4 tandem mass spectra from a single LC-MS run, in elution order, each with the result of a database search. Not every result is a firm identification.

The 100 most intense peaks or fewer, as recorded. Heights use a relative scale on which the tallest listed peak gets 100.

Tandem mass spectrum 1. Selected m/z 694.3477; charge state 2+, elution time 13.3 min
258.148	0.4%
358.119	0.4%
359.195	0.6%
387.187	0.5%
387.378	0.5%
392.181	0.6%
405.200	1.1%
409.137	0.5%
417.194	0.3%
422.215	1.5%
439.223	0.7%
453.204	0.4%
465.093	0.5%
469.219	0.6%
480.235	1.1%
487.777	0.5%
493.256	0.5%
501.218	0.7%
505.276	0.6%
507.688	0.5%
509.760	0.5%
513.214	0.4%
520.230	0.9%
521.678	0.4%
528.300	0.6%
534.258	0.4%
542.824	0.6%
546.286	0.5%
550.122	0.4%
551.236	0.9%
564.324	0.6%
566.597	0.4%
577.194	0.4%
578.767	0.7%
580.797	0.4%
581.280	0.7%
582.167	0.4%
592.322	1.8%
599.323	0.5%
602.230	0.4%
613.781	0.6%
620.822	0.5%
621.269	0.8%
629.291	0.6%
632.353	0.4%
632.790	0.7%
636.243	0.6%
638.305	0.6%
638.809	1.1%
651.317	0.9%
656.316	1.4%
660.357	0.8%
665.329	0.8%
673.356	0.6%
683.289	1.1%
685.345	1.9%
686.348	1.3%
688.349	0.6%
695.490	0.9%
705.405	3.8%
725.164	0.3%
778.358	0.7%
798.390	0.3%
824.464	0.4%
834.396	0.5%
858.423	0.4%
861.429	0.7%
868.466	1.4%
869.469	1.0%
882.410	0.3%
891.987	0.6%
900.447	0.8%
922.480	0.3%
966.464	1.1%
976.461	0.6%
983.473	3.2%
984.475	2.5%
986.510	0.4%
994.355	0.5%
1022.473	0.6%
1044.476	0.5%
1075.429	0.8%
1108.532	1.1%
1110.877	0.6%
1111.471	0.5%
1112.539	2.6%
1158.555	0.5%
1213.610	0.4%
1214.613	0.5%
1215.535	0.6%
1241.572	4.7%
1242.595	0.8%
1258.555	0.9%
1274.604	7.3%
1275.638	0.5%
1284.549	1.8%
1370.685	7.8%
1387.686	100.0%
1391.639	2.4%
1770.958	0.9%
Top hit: INH[+57.0215]GILYDEEK, probability 0.65 or [+57.0215]-INHGILYDEEK, probability 0.05
Neutral mass: 1386.681 Da
Identified fragments, assuming the first: 258.148 [y2-H2O], 387.187 [y3-H2O], 405.200 [y3], 422.215 [b3], 520.230 [y4], 564.324 [a5], 592.322 [b5], 629.291 [y10-NH3²⁺], 683.289 [y5], 685.345 [precursor-H2O²⁺], 705.405 [b6], 778.358 [y6-H2O], 868.466 [b7], 869.469 [b7 iso1], 1112.539 [b9], 1241.572 [b10], 1274.604 [y10], 1387.686 [precursor]

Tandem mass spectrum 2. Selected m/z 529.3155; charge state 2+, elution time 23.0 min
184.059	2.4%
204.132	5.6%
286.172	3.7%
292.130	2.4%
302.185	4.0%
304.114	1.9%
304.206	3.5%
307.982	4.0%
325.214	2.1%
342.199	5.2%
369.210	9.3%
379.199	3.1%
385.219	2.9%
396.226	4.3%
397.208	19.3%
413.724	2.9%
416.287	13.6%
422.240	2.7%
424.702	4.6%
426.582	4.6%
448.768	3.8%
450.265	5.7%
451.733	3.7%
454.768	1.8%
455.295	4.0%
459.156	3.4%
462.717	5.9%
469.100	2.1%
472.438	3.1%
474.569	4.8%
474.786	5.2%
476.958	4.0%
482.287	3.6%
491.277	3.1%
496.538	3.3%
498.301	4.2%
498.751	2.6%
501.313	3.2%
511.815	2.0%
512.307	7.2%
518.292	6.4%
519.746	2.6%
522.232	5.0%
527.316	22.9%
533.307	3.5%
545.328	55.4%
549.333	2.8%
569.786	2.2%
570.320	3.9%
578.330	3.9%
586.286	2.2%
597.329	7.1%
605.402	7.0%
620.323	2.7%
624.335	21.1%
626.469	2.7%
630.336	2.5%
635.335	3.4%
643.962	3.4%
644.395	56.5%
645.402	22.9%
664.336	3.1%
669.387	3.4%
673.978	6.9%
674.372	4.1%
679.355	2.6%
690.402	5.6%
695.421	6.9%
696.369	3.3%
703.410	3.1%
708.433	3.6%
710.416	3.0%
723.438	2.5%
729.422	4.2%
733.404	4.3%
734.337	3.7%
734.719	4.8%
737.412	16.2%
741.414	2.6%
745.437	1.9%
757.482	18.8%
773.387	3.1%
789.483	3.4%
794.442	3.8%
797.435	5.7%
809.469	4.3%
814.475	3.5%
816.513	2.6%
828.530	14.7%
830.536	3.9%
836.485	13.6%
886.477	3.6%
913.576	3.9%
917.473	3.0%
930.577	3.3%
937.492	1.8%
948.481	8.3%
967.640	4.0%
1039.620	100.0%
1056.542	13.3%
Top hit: unknown
Neutral mass: 1056.616 Da

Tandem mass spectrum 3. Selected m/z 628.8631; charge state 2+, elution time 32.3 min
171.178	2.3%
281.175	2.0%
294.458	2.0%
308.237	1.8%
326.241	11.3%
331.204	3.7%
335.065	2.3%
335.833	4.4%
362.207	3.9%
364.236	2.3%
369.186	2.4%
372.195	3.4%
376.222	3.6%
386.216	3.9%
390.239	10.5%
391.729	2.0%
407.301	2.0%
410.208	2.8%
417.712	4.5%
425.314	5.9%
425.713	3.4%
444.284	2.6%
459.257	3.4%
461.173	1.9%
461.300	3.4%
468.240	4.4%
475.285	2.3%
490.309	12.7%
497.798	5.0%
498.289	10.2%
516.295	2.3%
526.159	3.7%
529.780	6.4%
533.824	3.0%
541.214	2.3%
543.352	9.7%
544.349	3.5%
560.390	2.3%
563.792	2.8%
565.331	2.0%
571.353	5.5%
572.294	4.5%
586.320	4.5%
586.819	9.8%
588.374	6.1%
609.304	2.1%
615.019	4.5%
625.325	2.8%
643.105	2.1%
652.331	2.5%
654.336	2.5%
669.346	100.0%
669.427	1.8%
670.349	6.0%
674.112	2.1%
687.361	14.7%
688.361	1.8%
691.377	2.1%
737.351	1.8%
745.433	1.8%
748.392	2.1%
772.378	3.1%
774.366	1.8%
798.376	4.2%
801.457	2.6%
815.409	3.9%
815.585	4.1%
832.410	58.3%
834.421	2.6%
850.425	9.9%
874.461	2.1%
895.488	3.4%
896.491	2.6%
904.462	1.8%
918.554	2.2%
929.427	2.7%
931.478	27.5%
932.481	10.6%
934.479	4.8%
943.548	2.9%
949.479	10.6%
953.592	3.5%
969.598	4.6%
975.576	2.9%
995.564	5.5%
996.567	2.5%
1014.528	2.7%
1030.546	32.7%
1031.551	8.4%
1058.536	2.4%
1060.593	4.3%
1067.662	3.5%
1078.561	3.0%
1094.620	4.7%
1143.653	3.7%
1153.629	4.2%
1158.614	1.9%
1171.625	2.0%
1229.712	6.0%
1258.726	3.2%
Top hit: LIVD[+57.0215]GNLLTNK, probability 0.75
Neutral mass: 1255.712 Da
Identified fragments: 326.241 [b3], 362.207 [y3], 475.285 [y4], 498.289 [b4], 588.374 [y5], 652.331 [b6-NH3], 669.346 [b6], 670.349 [b6 iso1], 931.478 [y8], 932.481 [y8 iso1], 1030.546 [y9], 1031.551 [y9 iso1]

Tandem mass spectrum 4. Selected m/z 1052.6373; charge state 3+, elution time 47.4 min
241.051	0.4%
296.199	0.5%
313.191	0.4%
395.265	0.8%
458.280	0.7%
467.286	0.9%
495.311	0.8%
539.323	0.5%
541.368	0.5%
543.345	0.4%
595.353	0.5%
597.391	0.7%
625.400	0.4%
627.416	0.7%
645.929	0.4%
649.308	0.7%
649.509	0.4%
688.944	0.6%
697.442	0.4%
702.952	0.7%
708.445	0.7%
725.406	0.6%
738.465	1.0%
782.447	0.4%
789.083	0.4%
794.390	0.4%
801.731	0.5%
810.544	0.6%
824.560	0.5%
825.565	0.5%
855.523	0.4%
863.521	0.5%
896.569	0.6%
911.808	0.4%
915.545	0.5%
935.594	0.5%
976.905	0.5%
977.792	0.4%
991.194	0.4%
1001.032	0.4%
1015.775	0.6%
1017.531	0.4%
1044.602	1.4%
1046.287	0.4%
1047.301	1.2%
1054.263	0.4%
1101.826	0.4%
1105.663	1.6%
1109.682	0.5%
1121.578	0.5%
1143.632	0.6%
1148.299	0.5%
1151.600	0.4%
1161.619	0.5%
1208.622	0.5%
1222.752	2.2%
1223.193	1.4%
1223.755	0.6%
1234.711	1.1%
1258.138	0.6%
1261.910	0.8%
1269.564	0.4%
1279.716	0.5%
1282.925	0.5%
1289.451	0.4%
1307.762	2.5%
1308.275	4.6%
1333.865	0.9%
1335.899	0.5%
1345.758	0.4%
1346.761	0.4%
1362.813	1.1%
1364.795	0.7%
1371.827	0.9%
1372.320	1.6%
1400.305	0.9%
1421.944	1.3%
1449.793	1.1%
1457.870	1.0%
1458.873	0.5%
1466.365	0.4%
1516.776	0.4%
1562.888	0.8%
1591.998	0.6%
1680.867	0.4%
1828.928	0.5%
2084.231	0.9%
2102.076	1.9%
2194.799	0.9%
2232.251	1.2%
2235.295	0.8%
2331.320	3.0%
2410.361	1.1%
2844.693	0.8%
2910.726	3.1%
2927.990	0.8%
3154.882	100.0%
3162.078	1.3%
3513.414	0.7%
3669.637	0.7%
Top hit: ILSVKGLLVGEILSAVLSQEGINILTHLPK selected as M+1, probability 0.60
Neutral mass: 3154.890 Da (M+1 peak)
Identified fragments: 296.199 [b3-H2O], 395.265 [b4-H2O], 541.368 [b5], 595.353 [y5], 708.445 [y6], 725.406 [y13²⁺], 738.465 [b15-H2O²⁺], 824.560 [b8], 825.565 [b8 iso1], 976.905 [y28³⁺], 1046.287 [precursor-H2O³⁺], 1105.663 [y10], 1109.682 [b11], 1234.711 [y11], 1307.762 [y25²⁺], 1308.275 [y25²⁺ iso1], 1345.758 [y12-NH3], 1346.761 [y12-NH3 iso1], 1362.813 [y26-H2O²⁺], 1449.793 [y13], 1562.888 [y14], 2232.251 [y21], 2331.320 [y22], 3154.882 [precursor]

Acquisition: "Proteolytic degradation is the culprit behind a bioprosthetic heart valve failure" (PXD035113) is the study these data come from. The specimen is from Homo sapiens. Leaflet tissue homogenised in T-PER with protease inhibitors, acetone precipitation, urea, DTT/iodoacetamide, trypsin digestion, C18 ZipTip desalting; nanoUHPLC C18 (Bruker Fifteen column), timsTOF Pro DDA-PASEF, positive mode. Digestion of the proteins employed trypsin.